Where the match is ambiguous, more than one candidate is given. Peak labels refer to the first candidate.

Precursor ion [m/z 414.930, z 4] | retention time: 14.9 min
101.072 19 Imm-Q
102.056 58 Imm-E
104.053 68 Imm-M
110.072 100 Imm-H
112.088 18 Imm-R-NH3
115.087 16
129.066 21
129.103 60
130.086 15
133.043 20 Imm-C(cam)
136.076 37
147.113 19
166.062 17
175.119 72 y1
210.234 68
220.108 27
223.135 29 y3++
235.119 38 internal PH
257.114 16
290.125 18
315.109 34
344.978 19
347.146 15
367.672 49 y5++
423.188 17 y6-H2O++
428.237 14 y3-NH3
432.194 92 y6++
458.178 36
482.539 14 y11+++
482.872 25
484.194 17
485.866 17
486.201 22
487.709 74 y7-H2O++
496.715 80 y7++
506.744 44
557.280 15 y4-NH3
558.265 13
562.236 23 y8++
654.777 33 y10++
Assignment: NPHGQMEEC(cam)ENRR, very high
PTMs: carbamidomethylation on C9; Monoisotopic mass: 1655.6893 Da; Intensity explained: 60%; Cleavages seen: 8 of 12; Observed mass: 1655.691 Da; Residues the ladder does not order: N1-P2, G4-Q5, C9-E10, N11-R12

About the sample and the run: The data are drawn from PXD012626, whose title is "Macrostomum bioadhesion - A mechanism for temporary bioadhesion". Organism(s): Macrostomum lignano. Recorded for this sample: strain: DV1; material: tail tissue; extract: deglycosylated. Digestion protease: trypsin. The fragmentation method was HCD, and the measurements were made on Q Exactive.